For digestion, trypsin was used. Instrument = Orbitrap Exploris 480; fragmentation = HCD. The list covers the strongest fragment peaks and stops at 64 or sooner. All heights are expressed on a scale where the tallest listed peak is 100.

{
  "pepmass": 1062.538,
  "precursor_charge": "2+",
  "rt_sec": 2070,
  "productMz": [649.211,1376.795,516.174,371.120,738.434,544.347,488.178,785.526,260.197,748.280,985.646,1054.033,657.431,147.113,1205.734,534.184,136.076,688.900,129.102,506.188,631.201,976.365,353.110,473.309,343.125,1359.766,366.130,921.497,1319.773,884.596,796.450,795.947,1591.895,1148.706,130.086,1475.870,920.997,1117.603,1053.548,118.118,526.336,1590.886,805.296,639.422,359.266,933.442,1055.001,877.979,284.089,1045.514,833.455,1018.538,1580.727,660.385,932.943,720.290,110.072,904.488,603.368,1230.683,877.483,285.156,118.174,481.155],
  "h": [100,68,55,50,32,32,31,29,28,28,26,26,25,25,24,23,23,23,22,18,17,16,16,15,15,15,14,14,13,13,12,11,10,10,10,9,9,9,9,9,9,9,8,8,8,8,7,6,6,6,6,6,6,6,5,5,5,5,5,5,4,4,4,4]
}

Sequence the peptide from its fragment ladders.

Given a precursor m/z of 1062.538 and a charge of 2+, the neutral mass equals 2123.061 Da.

y-ion ladder, read starting at the C-terminus, from H2O plus a proton (19.018):
y1 147.113: +128.095 = K
y2 260.197: +113.084 = L/I
y3 359.266: +99.069 = V
y4 473.309: +114.043 = N
y5 544.347: +71.038 = A
y6 657.431: +113.084 = L/I
y7 785.526: +128.095 = K
y8 884.596: +99.070 = V
y9 985.646: +101.050 = T
y10 1148.706: +163.060 = Y
y11 1205.734: +57.028 = G
y12 1319.773: +114.039 = N
y13 1376.795: +57.022 = G
y14 1475.870: +99.075 = V
y15 1590.886: +115.016 = D
How far from the last y ion to MH+? 533.18 = residues not identified by this step

Starting from a proton (1.007), the b series reads from the N-terminus:
b? 284.089: +283.082 = residues not identified by this step
b? 371.120: +87.031 = S
b? 534.184: +163.064 = Y
b? 649.211: +115.027 = D
b? 748.280: +99.069 = V
b? 805.296: +57.016 = G
b? 976.365: +171.069 = a gap, perhaps G + N
b? 1580.727: +604.362 = residues not identified by this step

Reading, N- to C-terminus: [283.082]SYDVGNGYTVKLANVLK (unresolved stretches are given as masses). L = Leu or Ile.

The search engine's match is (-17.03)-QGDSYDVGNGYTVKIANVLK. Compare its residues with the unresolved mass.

Gap 283.082 -> (-17.03)-QGD (283.080)
Its calculated mass is 2123.053 Da, and the precursor gives 2123.061.

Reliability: 99%
Peak assignments: 649.21: b6, 1376.80: y13, 516.17: b5-H2O, 371.12: b4, 738.43: y14++, 544.35: y5, 785.53: y7, 260.20: y2, 748.28: b7, 985.65: y9, 657.43: y6, 147.11: y1, 1205.73: y11, 534.18: b5, 136.08: immonium Y, 688.90: y13++, 129.10: y1-H2O, 506.19: a5, 631.20: b6-H2O, 976.37: b10, 353.11: b4-H2O, 473.31: y4, 343.13: a4, 1359.77: y13-NH3, 366.13: int DSY, 921.50: y17++ isotope, 1319.77: y12, 884.60: y8, 796.45: y15++ isotope, 795.95: y15++, 1591.90: y15 isotope, 1148.71: y10, 130.09: y1-NH3, 1475.87: y14, 921.00: y17++, 1590.89: y15, 805.30: b8, 359.27: y3, 933.44: b18++ isotope, 877.98: y16++ isotope, 284.09: b3, 1580.73: b15, 660.39: y12++, 932.94: b18++, 720.29: a7, 603.37: y11++, 877.48: y16++, 285.16: int ANV, 481.16: int DSYD